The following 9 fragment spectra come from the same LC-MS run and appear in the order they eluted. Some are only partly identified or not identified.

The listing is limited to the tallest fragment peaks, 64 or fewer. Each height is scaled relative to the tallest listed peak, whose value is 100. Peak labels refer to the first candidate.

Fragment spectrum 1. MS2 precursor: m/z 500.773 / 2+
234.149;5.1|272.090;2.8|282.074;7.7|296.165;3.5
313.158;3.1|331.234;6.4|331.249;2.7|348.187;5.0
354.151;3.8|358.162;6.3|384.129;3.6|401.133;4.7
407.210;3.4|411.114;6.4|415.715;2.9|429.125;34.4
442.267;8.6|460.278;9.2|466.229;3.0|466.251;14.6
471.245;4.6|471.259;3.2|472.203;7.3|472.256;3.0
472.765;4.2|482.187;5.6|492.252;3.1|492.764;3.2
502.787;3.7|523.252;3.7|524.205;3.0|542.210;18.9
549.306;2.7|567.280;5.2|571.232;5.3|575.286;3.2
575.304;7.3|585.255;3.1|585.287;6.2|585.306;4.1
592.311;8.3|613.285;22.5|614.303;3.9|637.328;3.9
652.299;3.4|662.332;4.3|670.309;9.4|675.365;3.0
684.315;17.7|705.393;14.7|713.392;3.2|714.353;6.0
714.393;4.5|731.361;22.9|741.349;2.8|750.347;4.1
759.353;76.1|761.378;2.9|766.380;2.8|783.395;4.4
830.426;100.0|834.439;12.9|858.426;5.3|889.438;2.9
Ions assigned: 331.23 -> y3 +LAK, 460.28 -> y4 +E, 575.30 -> y5 +D, 662.33 -> y6 +S, 731.36 -> y7 +S[-18.0106], 830.43 -> y8 +V, 415.72 -> y8++, 472.26 -> y9++ +L, 670.31 -> b7, 783.40 -> b8 +L, 442.27 -> y4-H2O, 407.21 -> y8-NH3++, 523.25 -> b6-H2O, 652.30 -> b7-H2O, 492.25 -> precursor-NH3++, 272.09 -> int(S[-18.0106]SD), 358.16 -> int(DEL), 401.13 -> int(S[-18.0106]SDE)
Peptide: GLVS[-18.0106]SDELAK [very likely, 85%]
Monoisotopic mass: 999.5237 Da

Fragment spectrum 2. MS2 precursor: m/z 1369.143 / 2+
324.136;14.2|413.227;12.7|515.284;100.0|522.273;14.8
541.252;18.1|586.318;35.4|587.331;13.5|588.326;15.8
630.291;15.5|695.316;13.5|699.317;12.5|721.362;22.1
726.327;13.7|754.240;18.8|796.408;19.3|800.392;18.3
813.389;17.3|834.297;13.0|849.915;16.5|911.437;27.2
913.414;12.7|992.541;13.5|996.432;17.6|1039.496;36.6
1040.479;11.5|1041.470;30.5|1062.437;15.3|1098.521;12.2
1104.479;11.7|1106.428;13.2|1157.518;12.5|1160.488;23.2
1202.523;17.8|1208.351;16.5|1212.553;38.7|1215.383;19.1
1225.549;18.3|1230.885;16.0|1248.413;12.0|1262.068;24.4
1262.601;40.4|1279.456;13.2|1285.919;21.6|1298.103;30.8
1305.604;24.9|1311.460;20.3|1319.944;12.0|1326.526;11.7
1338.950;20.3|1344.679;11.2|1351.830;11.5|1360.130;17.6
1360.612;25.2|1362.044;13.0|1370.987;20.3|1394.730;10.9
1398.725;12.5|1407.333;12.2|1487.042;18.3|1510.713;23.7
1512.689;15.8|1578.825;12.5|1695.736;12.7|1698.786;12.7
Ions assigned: 515.28 -> y5, 586.32 -> y6 +A, 1698.79 -> y18, 1262.60 -> y26++, 1298.10 -> y27++ +A, 541.25 -> b6, 911.44 -> b10, 1039.50 -> b11 +Q, 1510.71 -> b16, 1041.47 -> y22-H2O++, 1360.13 -> precursor-H2O++, 1360.61 -> precursor-NH3++
Peptide: AAATPEPAMAQPDSTAPEGATGQ[+0.9840]APPSSK [long shot, 30%]; alternatively AAATPEPAMAQPDSTAPEGATGQAPPSSK isolated at M+1 [long shot, 10%]
The 1 Da shift has two readings: isotope or deamidation.

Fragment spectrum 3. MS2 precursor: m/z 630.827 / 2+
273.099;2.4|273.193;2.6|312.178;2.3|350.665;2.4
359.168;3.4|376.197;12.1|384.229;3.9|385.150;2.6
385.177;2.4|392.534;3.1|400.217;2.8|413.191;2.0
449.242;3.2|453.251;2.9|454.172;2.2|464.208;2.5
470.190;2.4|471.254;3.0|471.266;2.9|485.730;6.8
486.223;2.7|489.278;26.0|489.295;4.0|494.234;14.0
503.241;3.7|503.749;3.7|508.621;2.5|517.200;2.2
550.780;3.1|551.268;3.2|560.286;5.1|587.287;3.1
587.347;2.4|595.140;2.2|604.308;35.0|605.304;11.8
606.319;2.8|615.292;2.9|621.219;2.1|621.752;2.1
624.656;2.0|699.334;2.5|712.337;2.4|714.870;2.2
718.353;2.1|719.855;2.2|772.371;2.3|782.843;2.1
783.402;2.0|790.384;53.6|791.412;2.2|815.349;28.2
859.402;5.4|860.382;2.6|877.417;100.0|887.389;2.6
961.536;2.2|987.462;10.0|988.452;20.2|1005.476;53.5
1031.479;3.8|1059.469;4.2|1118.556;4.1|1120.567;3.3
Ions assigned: 376.20 -> y3 +NSR, 489.28 -> y4 +I, 604.31 -> y5 +D, 790.38 -> y6 +W, 877.42 -> y7 +S, 1005.48 -> y8 +Q, 503.24 -> y8++, 1118.56 -> y9 +I, 384.23 -> b4, 471.25 -> b5 +S, 772.37 -> b7 +WD, 359.17 -> y3-NH3, 471.27 -> y4-H2O, 587.29 -> y5-NH3, 859.40 -> y7-H2O, 860.38 -> y7-NH3, 987.46 -> y8-H2O, 988.45 -> y8-NH3, 494.23 -> y8-H2O++, 550.78 -> y9-H2O++, 551.27 -> y9-NH3++, 453.25 -> b5-H2O, 400.22 -> int(AIQS)
Peptide: AAIQSWDINSR [near certain, 99%]
Monoisotopic mass: 1259.6258 Da

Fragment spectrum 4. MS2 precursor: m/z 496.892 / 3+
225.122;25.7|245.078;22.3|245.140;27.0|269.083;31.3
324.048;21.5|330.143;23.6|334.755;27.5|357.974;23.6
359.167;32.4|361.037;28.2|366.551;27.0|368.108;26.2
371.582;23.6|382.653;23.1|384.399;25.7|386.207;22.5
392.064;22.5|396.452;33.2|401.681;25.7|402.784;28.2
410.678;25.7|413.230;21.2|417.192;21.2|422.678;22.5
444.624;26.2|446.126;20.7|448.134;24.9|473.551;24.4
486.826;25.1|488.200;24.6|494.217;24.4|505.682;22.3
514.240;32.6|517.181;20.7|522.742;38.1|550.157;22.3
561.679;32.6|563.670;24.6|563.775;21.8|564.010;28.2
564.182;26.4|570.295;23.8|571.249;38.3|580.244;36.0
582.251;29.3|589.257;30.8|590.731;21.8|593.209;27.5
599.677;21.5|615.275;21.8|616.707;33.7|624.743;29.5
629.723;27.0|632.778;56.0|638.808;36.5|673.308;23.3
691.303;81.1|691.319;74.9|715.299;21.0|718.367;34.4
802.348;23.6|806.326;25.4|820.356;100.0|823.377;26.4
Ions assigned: 413.23 -> y3 +THR, 691.32 -> y5 +DY, 820.36 -> y6 +E, 410.68 -> y6++, 589.26 -> y9++ +DEI, 632.78 -> y10++ +S, 225.12 -> b2 +[-18.0106]-EL, 673.31 -> y5-H2O, 802.35 -> y6-H2O, 401.68 -> y6-H2O++, 522.74 -> y8-H2O++, 580.24 -> y9-H2O++
Peptide: [-18.0106]-ELSDEIEDYTHR [long shot, 35%]

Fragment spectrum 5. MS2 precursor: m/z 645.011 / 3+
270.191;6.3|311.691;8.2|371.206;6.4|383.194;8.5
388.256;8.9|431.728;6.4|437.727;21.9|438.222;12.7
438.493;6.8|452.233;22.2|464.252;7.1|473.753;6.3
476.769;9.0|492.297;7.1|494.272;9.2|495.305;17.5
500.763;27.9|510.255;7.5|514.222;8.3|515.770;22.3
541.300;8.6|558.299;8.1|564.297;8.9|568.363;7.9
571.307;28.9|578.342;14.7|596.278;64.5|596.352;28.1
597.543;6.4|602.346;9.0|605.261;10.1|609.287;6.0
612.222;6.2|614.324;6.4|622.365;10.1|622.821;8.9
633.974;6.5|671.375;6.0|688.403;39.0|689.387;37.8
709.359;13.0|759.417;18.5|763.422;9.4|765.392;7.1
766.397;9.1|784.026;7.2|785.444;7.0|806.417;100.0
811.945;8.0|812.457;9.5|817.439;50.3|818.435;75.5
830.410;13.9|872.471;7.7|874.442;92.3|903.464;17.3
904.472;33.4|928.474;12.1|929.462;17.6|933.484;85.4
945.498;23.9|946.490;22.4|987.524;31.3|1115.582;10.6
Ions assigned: 388.26 -> y3 +QLK, 602.35 -> y5 +N[+0.9840]V, 689.39 -> y6 +S, 818.44 -> y7 +E, 946.49 -> y8 +Q, 473.75 -> y8++, 270.19 -> b2 +LR, 495.31 -> b4 +PQ, 596.35 -> b5 +T, 759.42 -> b6 +Y, 874.44 -> b7 +D, 437.73 -> b7++, 987.52 -> b8 +L, 494.27 -> b8++, 1115.58 -> b9 +Q, 558.30 -> b9++, 622.82 -> b10++ +E, 671.38 -> y6-H2O, 928.47 -> y8-H2O, 929.46 -> y8-NH3, 578.34 -> b5-H2O, 371.21 -> b6-H2O++, 605.26 -> int(PQTYD)
Peptide: LRPQTYDLQESN[+0.9840]VQLK [very likely, 95%]
Monoisotopic mass: 1931.9953 Da

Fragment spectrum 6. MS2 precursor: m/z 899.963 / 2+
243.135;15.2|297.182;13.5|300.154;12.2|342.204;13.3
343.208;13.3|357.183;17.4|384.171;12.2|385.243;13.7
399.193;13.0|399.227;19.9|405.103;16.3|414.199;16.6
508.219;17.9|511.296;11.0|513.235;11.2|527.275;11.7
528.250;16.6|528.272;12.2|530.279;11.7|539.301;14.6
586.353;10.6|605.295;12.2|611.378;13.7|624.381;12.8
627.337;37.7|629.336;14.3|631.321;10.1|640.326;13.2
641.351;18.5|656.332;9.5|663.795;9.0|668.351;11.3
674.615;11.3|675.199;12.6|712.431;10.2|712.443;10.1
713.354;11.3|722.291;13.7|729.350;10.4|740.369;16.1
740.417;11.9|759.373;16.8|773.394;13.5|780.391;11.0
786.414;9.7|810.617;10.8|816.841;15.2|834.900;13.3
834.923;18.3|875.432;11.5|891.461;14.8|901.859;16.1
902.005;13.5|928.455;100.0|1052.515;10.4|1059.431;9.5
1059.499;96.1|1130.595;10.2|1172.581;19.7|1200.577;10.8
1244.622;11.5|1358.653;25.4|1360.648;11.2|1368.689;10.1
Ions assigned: 527.28 -> y4, 928.46 -> y8, 1059.50 -> y9 +M, 1172.58 -> y10 +I, 1358.65 -> y12 +DA, 729.35 -> y13++ +V, 243.14 -> b2 +IE, 342.20 -> b3 +V, 627.34 -> b6 +VDA, 740.42 -> b7 +I, 834.90 -> y15-NH3++, 740.37 -> b14-NH3++, 891.46 -> precursor-NH3++, 300.15 -> int(DAI), 399.23 -> int(VDAI)
Peptide: IEVVDAIMTTAQSHQR [very likely, 90%]
Monoisotopic mass: 1797.9043 Da

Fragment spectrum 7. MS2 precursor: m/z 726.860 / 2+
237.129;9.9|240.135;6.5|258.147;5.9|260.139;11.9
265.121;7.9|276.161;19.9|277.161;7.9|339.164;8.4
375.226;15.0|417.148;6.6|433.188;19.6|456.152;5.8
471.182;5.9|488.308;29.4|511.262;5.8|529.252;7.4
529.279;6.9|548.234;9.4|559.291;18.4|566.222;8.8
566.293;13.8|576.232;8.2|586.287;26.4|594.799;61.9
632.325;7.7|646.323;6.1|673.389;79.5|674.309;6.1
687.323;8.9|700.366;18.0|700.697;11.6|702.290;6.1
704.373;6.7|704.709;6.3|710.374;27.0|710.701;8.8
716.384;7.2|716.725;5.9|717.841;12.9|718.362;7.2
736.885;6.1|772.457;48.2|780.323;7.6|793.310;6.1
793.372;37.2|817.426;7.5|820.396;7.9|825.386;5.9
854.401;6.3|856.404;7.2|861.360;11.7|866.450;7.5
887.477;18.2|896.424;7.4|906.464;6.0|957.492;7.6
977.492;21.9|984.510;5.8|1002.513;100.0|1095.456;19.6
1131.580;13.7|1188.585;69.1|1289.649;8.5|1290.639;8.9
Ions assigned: 375.23 -> y3 +VEK, 488.31 -> y4 +L, 673.39 -> y6 +GQ, 772.46 -> y7 +V, 887.48 -> y8 +D, 1002.51 -> y9 +N[+0.9840], 1188.59 -> y10 +W, 594.80 -> y10++, 1289.65 -> y11 +T, 265.12 -> b2 +YT, 566.22 -> b4 +WN[+0.9840], 780.32 -> b6 +DV, 258.15 -> y2-H2O, 984.51 -> y9-H2O, 586.29 -> y10-NH3++, 433.19 -> b3-H2O, 717.84 -> precursor-H2O++
Peptide: YTWN[+0.9840]DVGQLVEK [near certain, 99%]
Monoisotopic mass: 1451.6933 Da

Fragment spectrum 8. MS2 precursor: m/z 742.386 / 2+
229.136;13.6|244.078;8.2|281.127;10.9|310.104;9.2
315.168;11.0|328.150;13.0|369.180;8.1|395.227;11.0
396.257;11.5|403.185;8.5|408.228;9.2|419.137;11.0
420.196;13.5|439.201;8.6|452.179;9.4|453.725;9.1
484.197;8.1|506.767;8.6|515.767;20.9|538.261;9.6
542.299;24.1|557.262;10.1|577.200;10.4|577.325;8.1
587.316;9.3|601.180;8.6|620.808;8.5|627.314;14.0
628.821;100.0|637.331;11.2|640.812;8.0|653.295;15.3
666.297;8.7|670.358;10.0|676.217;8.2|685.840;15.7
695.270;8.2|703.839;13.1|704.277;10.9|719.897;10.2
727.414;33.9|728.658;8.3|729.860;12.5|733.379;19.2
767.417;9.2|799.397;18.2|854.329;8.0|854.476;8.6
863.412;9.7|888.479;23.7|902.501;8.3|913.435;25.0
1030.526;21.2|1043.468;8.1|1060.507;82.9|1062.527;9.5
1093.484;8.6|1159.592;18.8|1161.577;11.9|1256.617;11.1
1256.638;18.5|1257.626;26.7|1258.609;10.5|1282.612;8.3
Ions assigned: 395.23 -> y3 +TFK, 542.30 -> y4 +F, 670.36 -> y5 +Q, 799.40 -> y6 +E, 913.44 -> y7 +N, 1060.51 -> y8 +F, 1159.59 -> y9 +V, 1256.64 -> y10 +P, 628.82 -> y10++, 685.84 -> y11++ +N, 1043.47 -> y8-NH3, 733.38 -> precursor-H2O++
Peptide: LNPVFNEQFTFK [near certain, 99%]
Monoisotopic mass: 1482.7507 Da

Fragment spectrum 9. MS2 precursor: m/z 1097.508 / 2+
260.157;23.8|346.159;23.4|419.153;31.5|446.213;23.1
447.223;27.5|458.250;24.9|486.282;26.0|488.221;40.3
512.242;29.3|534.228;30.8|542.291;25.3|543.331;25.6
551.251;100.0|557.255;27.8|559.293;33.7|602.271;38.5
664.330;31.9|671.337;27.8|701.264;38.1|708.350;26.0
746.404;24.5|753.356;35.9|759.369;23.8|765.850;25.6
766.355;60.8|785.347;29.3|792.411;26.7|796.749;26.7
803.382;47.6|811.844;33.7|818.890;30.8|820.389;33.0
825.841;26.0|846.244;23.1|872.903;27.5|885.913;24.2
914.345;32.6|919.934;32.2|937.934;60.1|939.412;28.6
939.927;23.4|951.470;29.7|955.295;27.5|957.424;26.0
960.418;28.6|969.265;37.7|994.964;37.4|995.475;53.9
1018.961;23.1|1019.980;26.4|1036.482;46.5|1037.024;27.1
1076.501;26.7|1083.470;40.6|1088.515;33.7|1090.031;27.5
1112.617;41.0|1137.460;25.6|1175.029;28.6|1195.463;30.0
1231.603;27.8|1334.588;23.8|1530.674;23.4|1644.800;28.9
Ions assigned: 551.25 -> y5, 664.33 -> y6 +I, 557.26 -> b5, 1530.67 -> b13, 765.85 -> b13++, 937.93 -> b16++ +IC[+71.0371]G, 995.48 -> y17-H2O++, 1036.48 -> b18-NH3++, 1088.52 -> precursor-H2O++
Peptide: ADQELLMYSHDNIIC[+71.0371]GITS [long shot, 25%]

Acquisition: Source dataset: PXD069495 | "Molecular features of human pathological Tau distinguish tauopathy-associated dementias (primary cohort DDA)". Taxon: Homo sapiens. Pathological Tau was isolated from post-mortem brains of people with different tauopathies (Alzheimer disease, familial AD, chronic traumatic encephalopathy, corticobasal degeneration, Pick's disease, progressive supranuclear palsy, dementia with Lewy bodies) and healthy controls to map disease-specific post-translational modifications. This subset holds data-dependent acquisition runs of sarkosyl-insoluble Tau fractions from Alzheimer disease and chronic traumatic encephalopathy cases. Peptides were generated by digestion with trypsin. MS/MS acquired on timsTOF Pro.